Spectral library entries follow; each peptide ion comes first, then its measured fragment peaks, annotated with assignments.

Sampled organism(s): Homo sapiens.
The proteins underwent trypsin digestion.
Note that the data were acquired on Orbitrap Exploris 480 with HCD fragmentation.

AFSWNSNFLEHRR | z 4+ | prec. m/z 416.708
[
{120.081, 1000} (imm F)
{129.102, 52}
{130.065, 170}
{132.081, 136}
{136.076, 164}
{143.118, 21}
{157.061, 26}
{159.091, 212} (imm W)
{170.060, 50}
{175.119, 247} (y1)
{187.087, 97}
{190.053, 26}
{191.118, 393} (a2)
{202.083, 57} (internal NS)
{207.112, 54} (internal FS-CO)
{211.087, 26}
{219.112, 101} (b2)
{228.454, 72}
{228.487, 55}
{232.140, 23}
{233.165, 28}
{234.124, 34}
{234.643, 132} (y3^2)
{235.108, 24} (internal FS)
{246.123, 213} (internal SW-CO)
{256.109, 28} (internal SW-H2O)
{274.119, 105} (internal SW)
{290.159, 34} (y4-H2O^2)
{299.166, 67} (y4^2)
{306.146, 27} (b3)
{313.156, 23}
{345.974, 22}
{355.706, 166} (y5^2)
{395.205, 30}
{420.728, 45} (y6-NH3^2)
{422.231, 41}
{429.240, 266} (y6^2)
{434.230, 24}
{436.538, 23}
{442.211, 24}
{451.251, 39} (y3-NH3)
{468.275, 47} (y3)
{471.767, 22}
{477.747, 104} (y7-NH3^2)
{486.262, 156} (y7^2)
{491.745, 29}
{520.768, 37} (y8-H2O^2)
{521.265, 85} (y8-NH3^2)
{529.279, 66}
{529.777, 209} (y8^2)
{561.262, 28}
{569.285, 40}
{569.773, 133}
{577.798, 54} (y9-H2O^2)
{578.287, 215} (y9-NH3^2)
{580.290, 88} (y4-NH3)
{586.799, 195} (y9^2)
{662.811, 36}
{671.327, 45} (y10-NH3^2)
{679.841, 38} (y10^2)
{680.340, 44} (y10^2+i)
{693.378, 43} (y5-NH3)
{714.841, 48} (y11-NH3^2)
{723.355, 33} (y11^2)
]
Reliability: almost certain